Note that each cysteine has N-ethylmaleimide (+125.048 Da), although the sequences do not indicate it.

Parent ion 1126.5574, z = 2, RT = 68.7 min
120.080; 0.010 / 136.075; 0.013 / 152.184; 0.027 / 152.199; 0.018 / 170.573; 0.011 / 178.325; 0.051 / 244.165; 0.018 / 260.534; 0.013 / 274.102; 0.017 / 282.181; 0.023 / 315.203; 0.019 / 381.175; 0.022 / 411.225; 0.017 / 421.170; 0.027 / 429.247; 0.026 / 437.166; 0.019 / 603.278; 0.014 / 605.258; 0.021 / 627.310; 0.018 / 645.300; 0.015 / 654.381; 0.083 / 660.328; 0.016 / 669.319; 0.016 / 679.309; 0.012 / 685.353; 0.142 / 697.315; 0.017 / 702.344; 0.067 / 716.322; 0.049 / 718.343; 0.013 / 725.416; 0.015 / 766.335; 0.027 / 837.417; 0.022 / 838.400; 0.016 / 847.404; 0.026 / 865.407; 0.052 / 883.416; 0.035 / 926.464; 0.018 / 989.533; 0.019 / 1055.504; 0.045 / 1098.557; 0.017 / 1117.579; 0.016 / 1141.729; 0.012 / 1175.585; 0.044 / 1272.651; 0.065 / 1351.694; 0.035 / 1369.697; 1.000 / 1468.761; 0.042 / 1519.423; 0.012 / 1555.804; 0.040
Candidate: LFSEGYSVPPGETYAPIEAPK (prob. 0.99)
PTMs: none
Chemical formula: C105H154N22O33
Share of listed intensity explained: 77%
Neutral mass: 2251.100 Da
Labelled peaks: 120.080 imm F | 136.075 imm Y | 244.165 y2 | 274.102 int SEG | 282.181 int API | 315.203 y3 | 381.175 int PPGE | 411.225 int APIE | 421.170 int FSEG | 437.166 int SEGY | 654.381 y6 | 669.319 a6 | 679.309 b6-H2O | 685.353 y13^2 | 697.315 b6 | 725.416 y7 | 766.335 b7-H2O | 865.407 b8-H2O | 883.416 b8 | 989.533 y9 | 1175.585 y11 | 1272.651 y12 | 1351.694 y13-H2O | 1369.697 y13 | 1468.761 y14 | 1555.804 y15

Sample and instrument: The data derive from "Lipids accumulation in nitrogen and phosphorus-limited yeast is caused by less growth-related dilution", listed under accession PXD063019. Species listed for the study: Yarrowia lipolytica and Rhodotorula toruloides. Sample details: strain: IFO0880; material: cells; method: label-free data-dependent acquisition, Orbitrap Fusion Lumos. Proteins were proteolysed with trypsin. Precursors were fragmented using HCD.